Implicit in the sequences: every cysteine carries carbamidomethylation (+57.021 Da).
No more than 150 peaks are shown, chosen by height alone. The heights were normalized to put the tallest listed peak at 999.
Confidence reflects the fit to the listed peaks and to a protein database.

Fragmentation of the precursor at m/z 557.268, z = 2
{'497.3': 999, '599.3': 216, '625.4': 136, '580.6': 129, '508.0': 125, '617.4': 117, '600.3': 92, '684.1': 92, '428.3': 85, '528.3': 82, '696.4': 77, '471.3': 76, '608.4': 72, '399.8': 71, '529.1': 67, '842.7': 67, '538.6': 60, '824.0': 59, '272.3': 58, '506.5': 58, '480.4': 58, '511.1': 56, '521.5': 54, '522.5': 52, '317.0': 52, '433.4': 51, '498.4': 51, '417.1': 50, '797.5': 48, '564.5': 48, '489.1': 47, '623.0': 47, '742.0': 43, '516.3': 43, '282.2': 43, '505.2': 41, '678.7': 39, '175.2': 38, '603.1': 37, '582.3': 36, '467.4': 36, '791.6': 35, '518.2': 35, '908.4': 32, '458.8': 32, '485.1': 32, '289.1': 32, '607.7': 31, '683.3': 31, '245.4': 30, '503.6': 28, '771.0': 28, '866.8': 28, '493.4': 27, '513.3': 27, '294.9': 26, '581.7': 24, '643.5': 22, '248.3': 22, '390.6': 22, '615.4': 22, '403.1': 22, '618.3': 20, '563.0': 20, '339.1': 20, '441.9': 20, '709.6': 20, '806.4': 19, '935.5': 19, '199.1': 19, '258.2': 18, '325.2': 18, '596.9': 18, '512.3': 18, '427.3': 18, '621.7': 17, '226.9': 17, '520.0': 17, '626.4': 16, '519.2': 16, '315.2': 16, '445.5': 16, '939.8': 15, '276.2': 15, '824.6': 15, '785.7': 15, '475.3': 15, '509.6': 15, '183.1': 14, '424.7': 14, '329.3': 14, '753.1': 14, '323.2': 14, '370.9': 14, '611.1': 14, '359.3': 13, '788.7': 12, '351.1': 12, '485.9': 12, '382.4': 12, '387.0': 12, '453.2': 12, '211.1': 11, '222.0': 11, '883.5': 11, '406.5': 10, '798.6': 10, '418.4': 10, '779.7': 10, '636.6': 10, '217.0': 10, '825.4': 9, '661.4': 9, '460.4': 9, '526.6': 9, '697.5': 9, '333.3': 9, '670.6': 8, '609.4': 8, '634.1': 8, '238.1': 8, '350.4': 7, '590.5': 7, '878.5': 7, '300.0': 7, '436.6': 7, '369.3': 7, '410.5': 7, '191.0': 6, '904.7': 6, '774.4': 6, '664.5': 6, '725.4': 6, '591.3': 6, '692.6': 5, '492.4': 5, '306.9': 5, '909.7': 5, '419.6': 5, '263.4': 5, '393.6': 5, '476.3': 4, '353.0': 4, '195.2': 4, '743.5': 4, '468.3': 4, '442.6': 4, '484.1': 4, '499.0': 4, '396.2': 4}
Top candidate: GSGDTAQPQPR
Confidence: high, 99%
PTMs: none
Elemental formula: C44H72N16O18
Share of listed intensity explained: 37%
Backbone bonds with an ion: 5 of 10
Source protein: Glucose-6-phosphate 1-dehydrogenase (G6PD, A0AAA9SCJ6)
Protein positions: 16-26
Species: Bos taurus
Measured neutral mass: 1112.521 Da
What each peak is: 497.3 -> y4, 599.3 -> b7-H2O, 625.4 -> y5, 617.4 -> b7, 471.3 -> b6-H2O, 608.4 -> y5-NH3, 272.3 -> y2, 480.4 -> y4-NH3, 498.4 -> y4 isotope, 797.5 -> y7, 489.1 -> b6, 175.2 -> y1, 618.3 -> b7 isotope, 626.4 -> y5 isotope, 798.6 -> y7 isotope, 609.4 -> y5-NH3 isotope

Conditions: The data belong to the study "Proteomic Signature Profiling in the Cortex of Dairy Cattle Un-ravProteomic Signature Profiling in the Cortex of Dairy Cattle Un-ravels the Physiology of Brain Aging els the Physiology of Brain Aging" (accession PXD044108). Sample origin: Bos taurus. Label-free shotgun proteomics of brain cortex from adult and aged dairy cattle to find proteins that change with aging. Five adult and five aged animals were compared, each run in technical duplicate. Conditions of this sample: material: brain cortex; health: healthy; treatment: aged (16-24 years). For digestion, trypsin was used. Which instrument and fragmentation? LTQ Orbitrap and CID. Expect fragment mass errors of up to 0.5 m/z.